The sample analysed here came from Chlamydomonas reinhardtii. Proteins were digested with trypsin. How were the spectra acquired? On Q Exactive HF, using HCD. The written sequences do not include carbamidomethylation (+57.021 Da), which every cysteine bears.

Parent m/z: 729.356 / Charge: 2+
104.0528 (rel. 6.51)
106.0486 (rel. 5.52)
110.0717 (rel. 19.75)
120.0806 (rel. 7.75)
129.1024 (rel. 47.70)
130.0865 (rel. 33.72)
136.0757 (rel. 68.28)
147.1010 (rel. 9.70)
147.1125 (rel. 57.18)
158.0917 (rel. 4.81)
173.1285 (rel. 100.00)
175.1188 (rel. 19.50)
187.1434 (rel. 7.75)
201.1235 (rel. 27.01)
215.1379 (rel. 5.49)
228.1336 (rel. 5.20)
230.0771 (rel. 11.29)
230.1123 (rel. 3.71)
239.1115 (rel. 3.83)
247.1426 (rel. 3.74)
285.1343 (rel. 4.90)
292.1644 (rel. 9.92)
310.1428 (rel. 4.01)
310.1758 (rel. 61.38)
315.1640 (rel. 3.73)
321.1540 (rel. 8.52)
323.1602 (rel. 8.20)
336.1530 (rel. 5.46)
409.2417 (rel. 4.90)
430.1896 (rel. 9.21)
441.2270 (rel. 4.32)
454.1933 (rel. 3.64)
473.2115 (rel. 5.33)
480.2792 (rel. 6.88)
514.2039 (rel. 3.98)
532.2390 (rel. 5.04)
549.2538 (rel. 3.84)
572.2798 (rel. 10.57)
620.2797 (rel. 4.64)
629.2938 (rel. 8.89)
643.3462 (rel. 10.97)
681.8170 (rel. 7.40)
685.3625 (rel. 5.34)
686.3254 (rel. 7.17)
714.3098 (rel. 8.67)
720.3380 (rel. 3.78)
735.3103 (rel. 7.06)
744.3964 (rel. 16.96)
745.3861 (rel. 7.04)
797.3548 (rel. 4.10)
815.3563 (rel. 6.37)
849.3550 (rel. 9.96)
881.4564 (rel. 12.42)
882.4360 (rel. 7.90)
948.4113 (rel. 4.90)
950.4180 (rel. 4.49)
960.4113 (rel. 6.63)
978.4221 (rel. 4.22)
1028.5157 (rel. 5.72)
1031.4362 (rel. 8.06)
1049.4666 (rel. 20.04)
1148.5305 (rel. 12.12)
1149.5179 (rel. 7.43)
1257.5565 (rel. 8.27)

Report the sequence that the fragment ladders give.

Precursor m/z 729.356 at 2+ works out to 1456.697 Da neutral mass.

The y series is read from the C-terminus and starts from water plus a proton (19.018):
y1 147.1125: +128.0947 = K
y2 310.1758: +163.0633 = Y
y3 409.2417: +99.0659 = V
y4 480.2792: +71.0375 = A
y5 643.3462: +163.0670 = Y
y6 744.3964: +101.0502 = T
y7 881.4564: +137.0600 = H
y8 1028.5157: +147.0593 = F
Subtract the last y ion from the whole peptide (MH+): 429.19 = an unresolved gap

b series, read from the N-terminus, beginning at a proton (1.007):
b2 201.1235: +200.1162 = a gap consistent with L/I + S, or T + V
b3 315.1640: +114.0405 = N
b4 430.1896: +115.0256 = D
b6 714.3098: +284.1202 = a gap consistent with F + H
b7 815.3563: +101.0465 = T
b8 978.4221: +163.0658 = Y
b9 1049.4666: +71.0445 = A
b10 1148.5305: +99.0639 = V
From: last b ion; to: whole peptide (MH+ - H2O); difference: 291.16 = a gap consistent with K + Y

Combined: <200.1162>NDFHTYAVYK. These steps give only the mass of each gap.

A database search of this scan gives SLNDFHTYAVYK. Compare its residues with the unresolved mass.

200.1162 = SL (calculated 200.116)
Calculated mass 1456.699 Da; observed 1456.697 Da.

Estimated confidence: 99%
Identified fragments: 110.07 (H immonium), 120.08 (F immonium), 129.10 (y1-18), 130.09 (y1-17), 136.08 (Y immonium), 147.11 (y1), 173.13 (a2), 201.12 (b2), 228.13 (int. LN), 230.08 (int. ND), 239.11 (int. HT), 285.13 (int. FH), 292.16 (y2-18), 310.18 (y2), 315.16 (b3), 336.15 (int. TYA), 409.24 (y3), 430.19 (b4), 441.23 (y7^2), 473.21 (int. HTYA), 480.28 (y4), 514.20 (int. NDFH), 572.28 (y9^2), 620.28 (y10-18^2), 629.29 (y10^2), 643.35 (y5), 686.33 (a6), 714.31 (b6), 720.34 (parent-18^2), 744.40 (y6), 797.35 (b7-18), 815.36 (b7), 881.46 (y7), 960.41 (b8-18), 978.42 (b8), 1028.52 (y8), 1031.44 (b9-18), 1049.47 (b9), 1148.53 (b10)